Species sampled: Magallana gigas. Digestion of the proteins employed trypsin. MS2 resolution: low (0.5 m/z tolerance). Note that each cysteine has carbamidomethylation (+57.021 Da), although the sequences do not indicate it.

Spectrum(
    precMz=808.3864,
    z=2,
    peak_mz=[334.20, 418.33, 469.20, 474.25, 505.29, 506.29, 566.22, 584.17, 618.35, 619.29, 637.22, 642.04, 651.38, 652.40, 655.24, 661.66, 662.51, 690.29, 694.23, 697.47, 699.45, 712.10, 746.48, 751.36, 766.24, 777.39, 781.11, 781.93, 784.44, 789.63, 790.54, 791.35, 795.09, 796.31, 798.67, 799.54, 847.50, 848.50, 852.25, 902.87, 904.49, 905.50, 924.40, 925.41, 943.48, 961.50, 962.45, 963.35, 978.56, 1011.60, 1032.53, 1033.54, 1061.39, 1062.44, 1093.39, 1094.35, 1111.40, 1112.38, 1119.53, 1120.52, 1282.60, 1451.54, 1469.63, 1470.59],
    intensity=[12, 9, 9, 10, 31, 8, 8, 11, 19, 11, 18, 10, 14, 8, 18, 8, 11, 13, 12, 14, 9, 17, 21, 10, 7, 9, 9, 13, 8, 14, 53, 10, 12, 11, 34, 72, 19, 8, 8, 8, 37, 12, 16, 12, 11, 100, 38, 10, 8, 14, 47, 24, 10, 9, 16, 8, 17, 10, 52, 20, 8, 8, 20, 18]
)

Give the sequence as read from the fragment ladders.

Precursor m/z = 808.3864, charge = 2+, neutral mass = 1614.758 Da.

y series from the C-terminal end, starting value H2O + H+ (19.018):
y ion 418.33: +399.31 = residues not identified by this step
y ion 505.29: +86.96 = S
y ion 618.35: +113.06 = L/I
y ion 746.48: +128.13 = K/Q
y ion 847.50: +101.02 = T
y ion 904.49: +56.99 = G
y ion 961.50: +57.01 = G
y ion 1032.53: +71.03 = A
y ion 1119.53: +87.00 = S
y ion 1282.60: +163.07 = Y
From the last y ion up to MH+: 333.17 = a gap consistent with F + W, or M(+15.99) + W

b-ion ladder, read starting at the N-terminus, from a single proton (1.007):
b ion 334.20: +333.19 = a gap consistent with F + W, or M(+15.99) + W
b ion 584.17: +249.97 = a gap consistent with H + L/I, or S + Y
b ion 655.24: +71.07 = A
b ion 712.10: +56.86 = G
b ion 1111.40: +399.30 = residues not identified by this step
b ion 1469.63: +358.23 = residues not identified by this step
Last b ion to whole peptide (MH+, less water): 128.12 = K/Q

Joining the ladders at b 1469.63 and y 418.33: 271.19 = a gap consistent with D + R

What the steps support is [333.19 Da]YSAGGT(K/Q)LS[271.19 Da](K/Q); they leave the rest open. Leu and Ile weigh the same, so both are written L.

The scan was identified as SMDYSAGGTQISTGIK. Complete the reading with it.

333.19 = SMD (calculated 333.099)
271.19 = TGI (calculated 271.153)
The whole peptide comes to 1614.756 Da, against 1614.758 measured.

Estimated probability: 99%
Ion assignments: b3 at 334.20 | y4 at 418.33 | a4 at 469.20 | y5 at 505.29 | y5 isotope at 506.29 | b5-H2O at 566.22 | b5 at 584.17 | y6 at 618.35 | b6-H2O at 637.22 | y13++ at 642.04 | b6 at 655.24 | b7-H2O at 694.23 | y14++ at 699.45 | b7 at 712.10 | y7 at 746.48 | parent-H2O++ at 799.54 | y8 at 847.50 | y8 isotope at 848.50 | b9-H2O at 852.25 | y9 at 904.49 | y9 isotope at 905.50 | y10-H2O at 943.48 | y10 at 961.50 | y10 isotope at 962.45 | y11 at 1032.53 | y11 isotope at 1033.54 | b11-H2O at 1093.39 | b11 at 1111.40 | b11 isotope at 1112.38 | y12 at 1119.53 | y12 isotope at 1120.52 | y13 at 1282.60 | b15-H2O at 1451.54 | b15 at 1469.63 | b15 isotope at 1470.59